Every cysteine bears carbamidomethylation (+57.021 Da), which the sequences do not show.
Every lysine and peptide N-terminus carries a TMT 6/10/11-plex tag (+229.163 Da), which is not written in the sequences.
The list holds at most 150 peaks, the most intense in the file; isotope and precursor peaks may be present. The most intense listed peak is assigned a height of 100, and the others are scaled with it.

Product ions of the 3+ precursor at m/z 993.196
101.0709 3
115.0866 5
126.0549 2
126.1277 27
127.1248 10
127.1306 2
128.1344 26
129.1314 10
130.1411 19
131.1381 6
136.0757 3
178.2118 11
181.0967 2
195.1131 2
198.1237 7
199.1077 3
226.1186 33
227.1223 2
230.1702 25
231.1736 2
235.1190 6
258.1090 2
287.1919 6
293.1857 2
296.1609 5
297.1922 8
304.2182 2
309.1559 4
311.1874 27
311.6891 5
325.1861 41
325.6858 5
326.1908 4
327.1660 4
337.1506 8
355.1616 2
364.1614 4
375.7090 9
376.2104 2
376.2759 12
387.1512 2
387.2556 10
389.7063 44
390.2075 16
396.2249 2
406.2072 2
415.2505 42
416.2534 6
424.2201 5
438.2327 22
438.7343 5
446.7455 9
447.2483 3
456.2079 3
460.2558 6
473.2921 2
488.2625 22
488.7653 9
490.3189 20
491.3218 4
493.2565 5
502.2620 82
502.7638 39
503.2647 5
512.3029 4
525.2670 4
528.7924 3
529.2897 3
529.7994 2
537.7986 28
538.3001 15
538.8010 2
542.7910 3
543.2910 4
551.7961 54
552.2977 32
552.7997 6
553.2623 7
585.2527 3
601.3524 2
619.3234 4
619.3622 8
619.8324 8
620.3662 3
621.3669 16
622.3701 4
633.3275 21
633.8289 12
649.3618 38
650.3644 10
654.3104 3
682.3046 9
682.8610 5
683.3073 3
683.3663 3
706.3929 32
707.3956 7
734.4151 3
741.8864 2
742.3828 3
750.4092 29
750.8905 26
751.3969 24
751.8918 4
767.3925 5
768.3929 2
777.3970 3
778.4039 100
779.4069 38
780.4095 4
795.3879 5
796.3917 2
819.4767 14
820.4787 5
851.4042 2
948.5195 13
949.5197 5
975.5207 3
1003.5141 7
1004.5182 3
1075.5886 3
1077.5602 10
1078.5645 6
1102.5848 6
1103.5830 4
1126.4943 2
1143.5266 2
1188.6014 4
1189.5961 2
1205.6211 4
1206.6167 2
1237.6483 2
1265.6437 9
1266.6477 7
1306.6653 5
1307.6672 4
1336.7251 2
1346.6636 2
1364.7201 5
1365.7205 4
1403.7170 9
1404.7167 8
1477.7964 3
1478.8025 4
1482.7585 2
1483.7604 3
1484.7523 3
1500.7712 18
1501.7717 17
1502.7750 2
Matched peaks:
y1+ +K 376.2759
y2+ +N 490.3189
y3+ +E 619.3622
y4+ +S 706.3929
y5+ +L 819.4767
y6+ +E 948.5195
y7+ +E 1077.5602
y8+ +Q 1205.6211
y9+ +T 1306.6653
y10+ +P 1403.7170
y11+ +P 1500.7712
y11++ 750.8905
b1+ +G 287.1919
b2+ +Q 415.2505
b3+ +P 512.3029
b4+ +H 649.3618
b4++ 325.1861
b5+ +E 778.4039
b5++ 389.7063
b6++ +P 438.2327
b7+ +Q 1003.5141
b7++ 502.2620
b8+ +V 1102.5848
b8++ 551.7961
b9+ +Y 1265.6437
b9++ 633.3275
b10+ +V 1364.7201
b10++ 682.8610
b11+ +L 1477.7964
y2-NH3+ 473.2921
y3-H2O+ 601.3524
y8-NH3+ 1188.6014
y11-H2O+ 1482.7585
y11-NH3+ 1483.7604
y11-H2O++ 741.8864
y11-NH3++ 742.3828
b7-H2O++ 493.2565
b8-H2O++ 542.7910
a2+ 387.2556
a4+ 621.3669
a5+ 750.4092
a7+ 975.5207
a9+ 1237.6483
a10+ 1336.7251
internal PT-H2O 181.0967
internal PP 195.1131
internal QP-CO 198.1237
internal PT 199.1077
internal QP 226.1186
internal PH 235.1190
internal QE 258.1090
internal PPT 296.1609
internal PTQ-H2O 309.1559
internal PTQ 327.1660
internal EPQ-H2O 337.1506
internal EPQ 355.1616
internal PHE 364.1614
internal QEE 387.1512
internal PPTQ 424.2201
internal PTQE 456.2079
internal PPTQE 553.2623
internal PTQEE 585.2527
internal PPTQEE 682.3046
Imm-Q 101.0709
Imm-Y 136.0757
whole tag 230.1702
reporter 126.1277
reporter 127.1248
reporter 127.1306
reporter 128.1344
reporter 129.1314
reporter 130.1411
reporter 131.1381
internal QP iso1 227.1223
whole tag iso1 231.1736
b4++ iso1 325.6858
b5++ iso1 390.2075
b2+ iso1 416.2534
b6++ iso1 438.7343
y2+ iso1 491.3218
b7++ iso1 502.7638
b7++ iso2 503.2647
b8-H2O++ iso1 543.2910
b8++ iso1 552.2977
b8++ iso2 552.7997
y3+ iso1 620.3662
a4+ iso1 622.3701
b9++ iso1 633.8289
b4+ iso1 650.3644
internal PPTQEE iso1 683.3073
b10++ iso1 683.3663
y4+ iso1 707.3956
y11++ iso1 751.3969
y11++ iso2 751.8918
b5+ iso1 779.4069
b5+ iso2 780.4095
y5+ iso1 820.4787
y6+ iso1 949.5197
b7+ iso1 1004.5182
y7+ iso1 1078.5645
b8+ iso1 1103.5830
y8-NH3+ iso1 1189.5961
y8+ iso1 1206.6167
b9+ iso1 1266.6477
y9+ iso1 1307.6672
b10+ iso1 1365.7205
y10+ iso1 1404.7167
b11+ iso1 1478.8025
y11-NH3+ iso1 1484.7523
y11+ iso1 1501.7717
y11+ iso2 1502.7750
Possible identities: {"GQPHEPQVYVLPPTQEELSENK": 0.99}
Modified residues: only the fixed ones
Molecular formula: C127[13C]8H211N31[15N]2O42
Calculated mass: 2976.5598 Da
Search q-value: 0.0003
Organism: Felis catus
Order not shown by the fragments: none

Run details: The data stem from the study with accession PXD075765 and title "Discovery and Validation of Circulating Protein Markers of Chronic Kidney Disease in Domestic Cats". The sample derives from Felis catus. The digest was prepared with trypsin. Mass spectrometer: Orbitrap Fusion Lumos.